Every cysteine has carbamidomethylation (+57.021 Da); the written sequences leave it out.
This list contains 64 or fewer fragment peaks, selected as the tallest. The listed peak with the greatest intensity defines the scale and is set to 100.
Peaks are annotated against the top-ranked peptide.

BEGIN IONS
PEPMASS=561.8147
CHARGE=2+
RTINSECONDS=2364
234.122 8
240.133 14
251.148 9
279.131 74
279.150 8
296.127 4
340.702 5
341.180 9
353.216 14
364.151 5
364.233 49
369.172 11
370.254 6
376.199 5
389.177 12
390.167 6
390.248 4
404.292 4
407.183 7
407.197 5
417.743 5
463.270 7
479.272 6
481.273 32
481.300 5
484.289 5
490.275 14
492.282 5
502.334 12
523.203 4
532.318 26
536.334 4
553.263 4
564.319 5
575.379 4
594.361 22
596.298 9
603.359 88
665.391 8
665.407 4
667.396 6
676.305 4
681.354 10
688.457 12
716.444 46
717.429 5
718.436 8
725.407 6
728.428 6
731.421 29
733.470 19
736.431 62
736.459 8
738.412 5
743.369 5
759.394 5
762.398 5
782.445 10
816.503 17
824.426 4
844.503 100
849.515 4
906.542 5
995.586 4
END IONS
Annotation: int PAA = 240.133 | b2+ = 251.148 | y2+ = 279.131 | int IPAA = 353.216 | b3+ = 364.233 | y3-H2O+ = 389.177 | y3-NH3+ = 390.167 | y3+ = 407.197 | int PAALQ = 481.273 | b5+ = 532.318 | b6+ = 603.359 | b7+ = 716.444 | y7+ = 759.394 | a8+ = 816.503 | b8+ = 844.503
Assignment: IHIPAALQPY - 0.99
Modified residues: none; Calculated monoisotopic mass: 1121.6233 Da; Error: -7.5 ppm; Matched intensity: 54%; Protein: Serine--tRNA ligase (serS, B8GX53); Location: 462-471; Organism: Caulobacter vibrioides; Measured neutral mass: 1121.615 Da

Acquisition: This sample is of Caulobacter vibrioides NA1000 origin. The sample: strain: NA1000; medium: PYE. Digestion was done with trypsin. Instrument of acquisition: timsTOF Pro.